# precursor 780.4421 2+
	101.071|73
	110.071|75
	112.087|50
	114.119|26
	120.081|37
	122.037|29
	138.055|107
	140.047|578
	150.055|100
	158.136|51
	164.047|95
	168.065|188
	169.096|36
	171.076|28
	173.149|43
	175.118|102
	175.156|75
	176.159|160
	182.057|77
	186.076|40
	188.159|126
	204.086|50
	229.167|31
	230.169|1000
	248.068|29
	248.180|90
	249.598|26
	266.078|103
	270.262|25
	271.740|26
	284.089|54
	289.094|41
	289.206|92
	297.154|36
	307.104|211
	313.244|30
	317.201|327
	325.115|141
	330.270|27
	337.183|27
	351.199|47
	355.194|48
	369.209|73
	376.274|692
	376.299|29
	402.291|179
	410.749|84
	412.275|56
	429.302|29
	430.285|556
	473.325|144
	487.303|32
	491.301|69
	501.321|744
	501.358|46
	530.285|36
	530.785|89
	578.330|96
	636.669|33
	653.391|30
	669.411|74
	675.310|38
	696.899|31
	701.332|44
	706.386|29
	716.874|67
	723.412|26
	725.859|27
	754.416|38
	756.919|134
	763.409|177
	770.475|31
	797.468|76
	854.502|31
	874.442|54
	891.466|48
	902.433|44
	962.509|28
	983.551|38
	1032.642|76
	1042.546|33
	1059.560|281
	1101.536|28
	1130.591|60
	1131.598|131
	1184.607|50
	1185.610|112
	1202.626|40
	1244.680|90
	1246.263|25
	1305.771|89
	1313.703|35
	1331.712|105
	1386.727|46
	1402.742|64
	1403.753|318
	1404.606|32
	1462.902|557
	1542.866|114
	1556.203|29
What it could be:
1. [TMT6plex]-SLAPAQGQSDK[TMT6plex] (99%)
Modified residues: a TMT 6/10/11-plex tag on the N-terminus and a TMT 6/10/11-plex tag on K11
Formula: C61[13C]8H116N16[15N]2O22
Theoretical neutral mass: 1558.8721 Da
Precursor error: -1.5 ppm
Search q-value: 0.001
Measured neutral mass: 1558.870 Da
Cleavage: one end was not made by the enzyme
Stretches of unproven order: none
Ion assignments:
imm. Q 101.071
intact tag 230.169
a(1) 289.206
PAQ internal 297.154
b(1) 317.201
y(1) 376.274
a(2) 402.291
b(2)-H2O 412.275
b(2) 430.285
a(3) 473.325
y(2) 491.301
b(3) 501.321
y(8)++ 530.285
y(3) 578.330
b(5) 669.411
y(4) 706.386
y(5) 763.409
b(6) 797.468
y(6)-NH3 874.442
y(6) 891.466
y(7) 962.509
y(8) 1059.560
y(9) 1130.591
b(10) 1184.607

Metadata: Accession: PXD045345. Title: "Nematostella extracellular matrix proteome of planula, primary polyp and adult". Sampled organism(s): Nematostella vectensis. Experimental condition: material: decellularized mesoglea (extracellular matrix). Proteins were cut into peptides with trypsin. Instrument | Q Exactive.